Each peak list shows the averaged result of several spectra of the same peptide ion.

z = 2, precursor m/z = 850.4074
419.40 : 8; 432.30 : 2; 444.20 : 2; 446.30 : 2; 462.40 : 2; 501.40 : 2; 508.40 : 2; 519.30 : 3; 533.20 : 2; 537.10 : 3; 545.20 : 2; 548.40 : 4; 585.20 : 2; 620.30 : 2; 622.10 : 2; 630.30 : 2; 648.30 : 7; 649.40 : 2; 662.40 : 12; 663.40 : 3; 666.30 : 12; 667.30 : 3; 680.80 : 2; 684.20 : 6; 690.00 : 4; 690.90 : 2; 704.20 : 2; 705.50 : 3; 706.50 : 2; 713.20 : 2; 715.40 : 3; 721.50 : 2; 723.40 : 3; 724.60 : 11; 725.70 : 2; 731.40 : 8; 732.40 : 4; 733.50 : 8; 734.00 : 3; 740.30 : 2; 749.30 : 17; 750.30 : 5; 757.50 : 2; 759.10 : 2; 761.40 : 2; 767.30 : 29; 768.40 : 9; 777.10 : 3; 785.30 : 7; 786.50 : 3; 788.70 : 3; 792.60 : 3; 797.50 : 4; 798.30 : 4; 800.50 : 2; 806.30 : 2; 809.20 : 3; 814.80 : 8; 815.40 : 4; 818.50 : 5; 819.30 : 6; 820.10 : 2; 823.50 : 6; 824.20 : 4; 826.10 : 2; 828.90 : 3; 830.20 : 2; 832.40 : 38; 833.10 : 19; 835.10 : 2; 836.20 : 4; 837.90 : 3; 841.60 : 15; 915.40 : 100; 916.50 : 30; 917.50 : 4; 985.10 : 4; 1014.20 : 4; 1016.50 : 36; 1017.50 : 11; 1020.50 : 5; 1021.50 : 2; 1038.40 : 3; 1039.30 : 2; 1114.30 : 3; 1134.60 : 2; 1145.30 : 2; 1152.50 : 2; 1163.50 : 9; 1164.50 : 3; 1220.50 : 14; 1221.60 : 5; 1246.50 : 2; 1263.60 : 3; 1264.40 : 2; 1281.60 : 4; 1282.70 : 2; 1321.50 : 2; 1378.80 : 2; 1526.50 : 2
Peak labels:
662.40	y5+
761.40	y6+ +V
818.50	y7+ +G
915.40	y8+ +P
1016.50	y9+ +T
1163.50	y10+ +F
1220.50	y11+ +G
537.10	b6+
684.20	b7+ +F
785.30	b8+ +T
1038.40	b11+ +PGV
1152.50	b12+ +N
1281.60	b13+ +E
724.60	y14-H2O++
519.30	b6-H2O+
666.30	b7-H2O+
767.30	b8-H2O+
1020.50	b11-H2O+
1263.60	b13-H2O+
841.60	precursor-H2O++
663.40	y5+ isotope
667.30	b7-H2O+ isotope
768.40	b8-H2O+ isotope
916.50	y8+ isotope
1017.50	y9+ isotope
1021.50	b11-H2O+ isotope
1039.30	b11+ isotope
1164.50	y10+ isotope
1221.60	y11+ isotope
1282.70	b13+ isotope
Top hit: FSSGTGFTPGVNEPFR
Estimated confidence: almost certain
Modified residues: none | Monoisotopic mass: 1698.8002 Da | Bond coverage: 9 of 15 | Order taken from the database: F1-T5, P14-R16

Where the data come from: The sample derives from Schizosaccharomyces pombe. The experiment used CID for fragmentation. Fragment masses are of low resolution, good to about 0.5 m/z.